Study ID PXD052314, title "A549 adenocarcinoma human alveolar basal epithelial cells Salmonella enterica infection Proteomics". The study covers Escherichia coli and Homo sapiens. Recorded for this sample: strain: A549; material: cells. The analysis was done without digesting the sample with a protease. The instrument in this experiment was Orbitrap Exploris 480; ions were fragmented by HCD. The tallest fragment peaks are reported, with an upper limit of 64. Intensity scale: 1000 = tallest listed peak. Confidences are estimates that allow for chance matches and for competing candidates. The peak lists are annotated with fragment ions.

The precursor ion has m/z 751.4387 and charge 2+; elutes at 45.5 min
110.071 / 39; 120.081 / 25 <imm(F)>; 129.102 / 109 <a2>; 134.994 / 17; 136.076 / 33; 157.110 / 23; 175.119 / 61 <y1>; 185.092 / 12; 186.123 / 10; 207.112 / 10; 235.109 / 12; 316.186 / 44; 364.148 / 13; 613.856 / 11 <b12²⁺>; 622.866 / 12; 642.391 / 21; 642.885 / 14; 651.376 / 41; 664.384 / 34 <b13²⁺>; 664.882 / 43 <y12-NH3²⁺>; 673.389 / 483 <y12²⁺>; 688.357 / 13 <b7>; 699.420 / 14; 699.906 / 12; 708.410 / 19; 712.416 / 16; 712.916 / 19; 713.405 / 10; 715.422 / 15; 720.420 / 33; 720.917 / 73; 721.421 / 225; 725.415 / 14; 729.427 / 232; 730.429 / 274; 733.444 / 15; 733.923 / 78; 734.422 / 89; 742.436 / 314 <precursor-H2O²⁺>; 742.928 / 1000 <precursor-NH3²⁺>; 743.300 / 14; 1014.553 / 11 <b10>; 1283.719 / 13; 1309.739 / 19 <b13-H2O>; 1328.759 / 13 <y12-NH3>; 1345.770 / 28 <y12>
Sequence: GVNGFGRIGRLVTR
Certainty: 90%
Runners-up: none in contention
Mods: none | Elemental formula: C65H112N24O17 | Precursor error: -0.6 ppm | Explained intensity: 60% | Cleavages seen: 5 of 13 | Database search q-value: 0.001 | Precursor neutral mass: 1500.863 Da